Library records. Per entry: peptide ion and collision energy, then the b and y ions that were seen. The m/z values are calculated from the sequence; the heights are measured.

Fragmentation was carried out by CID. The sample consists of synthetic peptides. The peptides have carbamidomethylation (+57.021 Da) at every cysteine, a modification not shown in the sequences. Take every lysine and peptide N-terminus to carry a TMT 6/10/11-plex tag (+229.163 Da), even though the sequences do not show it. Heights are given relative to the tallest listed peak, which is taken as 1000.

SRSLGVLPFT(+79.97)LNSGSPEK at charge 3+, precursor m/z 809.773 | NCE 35
> 253.163/20 (y2^2)
> 280.671/10 (b3^2)
> 301.689/70 (y3^2)
> 317.202/20 (b1)
> 345.205/70 (y4^2)
> 365.724/80 (b5^2)
> 373.716/10 (y5^2)
> 376.276/470 (y1)
> 415.258/190 (b6^2)
> 417.232/10 (y6^2)
> 471.800/690 (b7^2)
> 473.303/260 (b2)
> 474.253/50 (y7^2)
> 505.318/120 (y2)
> 520.327/140 (b8^2)
> 530.795/140 (y8^2)
> 560.335/80 (b3)
> 593.861/120 (b9^2)
> 602.371/1000 (y3)
> 621.302/200 (y9^2)
> 673.419/100 (b4)
> 684.368/80 (b10^2)
> 689.403/250 (y4)
> 694.837/660 (y10^2)
> 730.441/150 (b5)
> 740.910/330 (b11^2)
> 743.363/370 (y11^2)
> 746.425/750 (y5)
> 797.931/560 (b12^2)
> 799.905/110 (y12^2)
> 829.509/250 (b6)
> 833.457/390 (y6)
> 841.447/130 (b13^2)
> 849.439/50 (y13^2)
> 869.958/110 (b14^2)
> 877.950/30 (y14^2)
> 913.474/250 (b15^2)
> 934.492/50 (y15^2)
> 942.593/730 (b7)
> 947.500/480 (y7)
> 962.001/120 (b16^2)
> 978.008/180 (y16^2)
> 1026.522/90 (b17^2)
> 1039.646/40 (b8)
> 1056.059/140 (y17^2)
> 1060.584/430 (y8)
> 1186.715/90 (b9)
> 1241.598/80 (y9)
> 1367.729/10 (b10)
> 1388.666/190 (y10)
> 1485.719/70 (y11)
> 1598.803/50 (y12)
> 1697.871/10 (y13)

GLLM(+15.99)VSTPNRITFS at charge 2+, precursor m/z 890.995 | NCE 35
> 400.276/667 (b2)
> 513.360/667 (b3)
> 657.874/333 (b10^2)
> 660.395/333 (b4)
> 764.940/333 (b12^2)
> 834.447/1000 (y7)
> 838.474/1000 (b13^2)
> 935.495/333 (y8)
> 947.543/333 (b7)
> 1022.527/667 (y9)
> 1121.595/333 (y10)

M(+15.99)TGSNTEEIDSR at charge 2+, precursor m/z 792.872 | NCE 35
> 262.151/800 (y2)
> 1107.491/200 (y10)
> 1208.567/400 (b9)
> 1323.594/1000 (b10)

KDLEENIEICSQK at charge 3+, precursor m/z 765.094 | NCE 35
> 294.218/10 (b1^2)
> 351.731/210 (b2^2)
> 376.276/190 (y1)
> 408.273/30 (b3^2)
> 432.744/30 (y5^2)
> 472.794/120 (b4^2)
> 504.334/110 (y2)
> 537.316/120 (b5^2)
> 587.428/10 (b1)
> 591.366/300 (y3)
> 594.337/410 (b6^2)
> 610.829/30 (y8^2)
> 650.879/580 (b7^2)
> 702.455/50 (b2)
> 715.401/1000 (b8^2)
> 739.872/10 (y10^2)
> 751.397/390 (y4)
> 771.943/120 (b9^2)
> 815.539/10 (b3)
> 851.958/290 (b10^2)
> 864.481/240 (y5)
> 895.474/80 (b11^2)
> 944.582/50 (b4)
> 959.503/140 (b12^2)
> 993.524/260 (y6)
> 1073.624/40 (b5)
> 1106.608/30 (y7)
> 1187.667/40 (b6)
> 1220.651/40 (y8)
> 1300.751/60 (b7)
> 1349.693/20 (y9)
> 1429.794/30 (b8)
> 1591.820/30 (y11)

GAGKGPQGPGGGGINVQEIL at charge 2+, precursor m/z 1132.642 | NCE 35
> 358.229/10 (b2)
> 633.372/10 (b10^2)
> 661.883/30 (b11^2)
> 690.393/40 (b12^2)
> 718.904/120 (b13^2)
> 772.508/160 (b4)
> 775.446/160 (b14^2)
> 828.483/20 (y7)
> 829.530/140 (b5)
> 832.468/540 (b15^2)
> 882.002/330 (b16^2)
> 885.504/10 (y8)
> 925.520/20 (y17^2)
> 926.582/20 (b6)
> 942.525/10 (y9)
> 946.031/440 (b17^2)
> 954.031/20 (y18^2)
> 989.550/30 (y19^2)
> 999.547/20 (y10)
> 1010.552/1000 (b18^2)
> 1054.641/330 (b7)
> 1056.568/20 (y11)
> 1067.094/600 (b19^2)
> 1111.662/170 (b8)
> 1153.621/60 (y12)
> 1208.715/10 (b9)
> 1210.643/110 (y13)
> 1265.737/60 (b10)
> 1322.758/60 (b11)
> 1379.780/60 (b12)
> 1435.754/40 (y15)
> 1436.801/60 (b13)
> 1492.775/60 (y16)
> 1549.885/100 (b14)
> 1663.928/30 (b15)
> 1762.996/50 (b16)
> 1907.055/20 (y18)

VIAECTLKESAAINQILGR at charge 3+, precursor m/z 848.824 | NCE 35
> 329.239/220 (b1)
> 345.224/30 (y3)
> 442.323/180 (b2)
> 442.769/30 (y8^2)
> 458.309/50 (y4)
> 513.360/130 (b3)
> 586.367/30 (y5)
> 642.402/210 (b4)
> 687.415/410 (b8^2)
> 700.410/180 (y6)
> 751.936/540 (b9^2)
> 764.954/130 (y12^2)
> 795.452/210 (b10^2)
> 802.433/60 (b5)
> 813.494/170 (y7)
> 821.496/210 (y13^2)
> 830.971/330 (b11^2)
> 866.489/390 (b12^2)
> 872.020/90 (y14^2)
> 884.531/150 (y8)
> 903.481/100 (b6)
> 923.031/220 (b13^2)
> 952.035/340 (y15^2)
> 955.568/150 (y9)
> 980.053/180 (b14^2)
> 1016.565/310 (b7)
> 1042.600/330 (y10)
> 1044.082/160 (b15^2)
> 1052.075/440 (y17^2)
> 1100.624/150 (b16^2)
> 1108.617/1000 (y18^2)
> 1157.166/30 (b17^2)
> 1171.643/190 (y11)
> 1185.677/260 (b18^2)
> 1373.823/20 (b8)
> 1502.865/20 (b9)
> 1528.901/30 (y12)
> 1641.985/10 (y13)
> 1731.972/10 (b12)
> 1845.056/10 (b13)

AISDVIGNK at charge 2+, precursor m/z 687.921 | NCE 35
> 301.207/220 (b1)
> 376.276/120 (y1)
> 414.291/210 (b2)
> 490.319/80 (y2)
> 501.323/110 (b3)
> 547.340/520 (y3)
> 616.350/1000 (b4)
> 660.424/350 (y4)
> 715.419/360 (b5)
> 759.493/740 (y5)
> 828.503/320 (b6)
> 874.520/160 (y6)
> 885.524/110 (b7)
> 961.552/430 (y7)
> 999.567/100 (b8)
> 1074.636/230 (y8)

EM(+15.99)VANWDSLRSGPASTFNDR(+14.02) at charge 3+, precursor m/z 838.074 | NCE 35
> 359.213/60 (b1)
> 377.180/10 (y6^2)
> 461.225/10 (y8^2)
> 489.736/10 (y9^2)
> 506.248/30 (b2)
> 565.273/30 (y4)
> 605.317/30 (b3)
> 611.302/30 (y11^2)
> 666.321/50 (y5)
> 667.844/50 (y12^2)
> 676.354/40 (b4)
> 711.360/1000 (y13^2)
> 724.364/80 (b10^2)
> 753.353/60 (y6)
> 767.880/40 (b11^2)
> 768.874/50 (y14^2)
> 790.397/60 (b5)
> 796.390/90 (b12^2)
> 824.390/30 (y7)
> 861.913/30 (y15^2)
> 880.435/60 (b14^2)
> 918.935/40 (y16^2)
> 921.442/80 (y8)
> 923.951/40 (b15^2)
> 954.453/60 (y17^2)
> 974.475/60 (b16^2)
> 976.476/30 (b6)
> 978.464/120 (y9)
> 1003.988/70 (y18^2)
> 1048.009/40 (b17^2)
> 1065.496/150 (y10)
> 1077.505/70 (y19^2)
> 1091.503/360 (b7)
> 1105.031/50 (b18^2)
> 1162.544/660 (b19^2)
> 1178.535/190 (b8)
> 1291.619/10 (b9)
> 1421.713/10 (y13)